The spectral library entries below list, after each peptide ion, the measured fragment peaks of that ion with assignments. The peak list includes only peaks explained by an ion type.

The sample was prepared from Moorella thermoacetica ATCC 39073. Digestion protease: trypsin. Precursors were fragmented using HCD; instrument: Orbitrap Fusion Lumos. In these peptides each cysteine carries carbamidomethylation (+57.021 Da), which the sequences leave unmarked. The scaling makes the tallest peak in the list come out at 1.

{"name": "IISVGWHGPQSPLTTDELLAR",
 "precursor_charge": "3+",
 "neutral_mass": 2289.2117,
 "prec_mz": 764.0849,
 "peak_list": [[110.072, 0.235, "imm(H)"], [175.119, 0.288, "y1"], [199.180, 1.000, "a2"], [227.175, 0.328, "b2"], [601.370, 0.157, "y5"], [716.397, 0.143, "y6"], [817.440, 0.136, "y7"], [817.927, 0.174, "y15++"], [918.502, 0.273, "y8"], [1032.539, 0.489, "y19++"], [1128.638, 0.282, "y10"], [1215.652, 0.114, "y11"], [1440.761, 0.247, "y13"], [1497.801, 0.340, "y14"]]}
Estimated probability: 0.90